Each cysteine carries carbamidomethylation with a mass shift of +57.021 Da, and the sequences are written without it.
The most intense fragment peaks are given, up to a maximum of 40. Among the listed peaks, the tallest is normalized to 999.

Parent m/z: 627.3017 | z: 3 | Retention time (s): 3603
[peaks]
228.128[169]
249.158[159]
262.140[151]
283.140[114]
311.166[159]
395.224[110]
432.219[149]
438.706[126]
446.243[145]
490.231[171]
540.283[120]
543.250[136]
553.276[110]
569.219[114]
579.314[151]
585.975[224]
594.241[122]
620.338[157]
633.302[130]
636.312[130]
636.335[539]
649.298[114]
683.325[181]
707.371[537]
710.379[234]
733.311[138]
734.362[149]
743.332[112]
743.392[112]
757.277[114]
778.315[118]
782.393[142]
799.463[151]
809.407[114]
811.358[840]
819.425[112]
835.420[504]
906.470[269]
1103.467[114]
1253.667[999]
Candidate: NKEYFEYAGAAGGFIDK
How sure: highly likely, 90%
Mods: none; Molecular formula: C87H122N20O27; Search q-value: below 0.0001; Protein: dTDP-Rha--alpha-D-GlcNAc-pyrophosphate polyprenol alpha-3-L-rhamnosyltransferase (BKM63_17740, A0A1J7BQ36); Protein's organism: Flavobacterium johnsoniae
Identified fragments:
b6 811.36
y6 636.34
y7 707.37
y9 835.42
y10 906.47
y2 262.14
y5 579.31

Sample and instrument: Species of origin: Flavobacterium johnsoniae. Sample conditions: medium: CYE medium. Protease used: trypsin. The experiment used timsTOF Pro as its mass spectrometer.